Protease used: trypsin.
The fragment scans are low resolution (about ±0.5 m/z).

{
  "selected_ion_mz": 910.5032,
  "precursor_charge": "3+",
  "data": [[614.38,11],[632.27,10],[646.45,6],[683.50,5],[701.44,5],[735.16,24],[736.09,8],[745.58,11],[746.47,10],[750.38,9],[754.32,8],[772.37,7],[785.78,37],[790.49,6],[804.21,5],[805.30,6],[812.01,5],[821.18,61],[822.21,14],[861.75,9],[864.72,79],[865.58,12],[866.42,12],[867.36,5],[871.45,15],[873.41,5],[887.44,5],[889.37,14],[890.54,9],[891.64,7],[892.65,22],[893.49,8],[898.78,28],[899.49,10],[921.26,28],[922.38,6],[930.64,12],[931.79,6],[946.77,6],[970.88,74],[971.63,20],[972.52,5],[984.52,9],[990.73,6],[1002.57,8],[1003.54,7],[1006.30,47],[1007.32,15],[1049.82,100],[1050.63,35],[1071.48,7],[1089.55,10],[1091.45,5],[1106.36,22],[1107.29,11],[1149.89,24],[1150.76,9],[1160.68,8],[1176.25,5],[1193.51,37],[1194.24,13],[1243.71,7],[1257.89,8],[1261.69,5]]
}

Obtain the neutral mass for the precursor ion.
2728.488 Da, calculated as (m/z − 1.00728) × 3.

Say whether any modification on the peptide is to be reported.
No, nothing to report.

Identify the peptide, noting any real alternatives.
GGTESSLSAVISATPILSKPSIANLSTK
Est. probability: 99%
Next best: none found

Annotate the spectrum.
* 1049.82 = y21²⁺
* 864.72 = y17²⁺
* 970.88 = y19²⁺
* 821.18 = y16²⁺
* 1006.30 = y20²⁺
* 785.78 = y15²⁺
* 1193.51 = y24²⁺
* 921.26 = y18²⁺
* 1149.89 = y23²⁺
* 735.16 = y14²⁺
* 1106.36 = y22²⁺
* 871.45 = b10-H2O
* 889.37 = b10
* 930.64 = y9
* 614.38 = b7-H2O or y18³⁺
* 1089.55 = b12
* 632.27 = b7
* 890.54 = b10+i
* 984.52 = b11-H2O
* 1002.57 = b11
* 1257.89 = y25²⁺
* 1160.68 = b13
* 1071.48 = b12-H2O
* 772.37 = b9-H2O
* 790.49 = b9
* 931.79 = y9+i
* 1261.69 = b14

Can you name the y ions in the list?
y9, y14, y15, y16, y17, y18, y19, y20, y21, y22, y23, y24 and y25.

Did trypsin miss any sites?
No missed cleavages.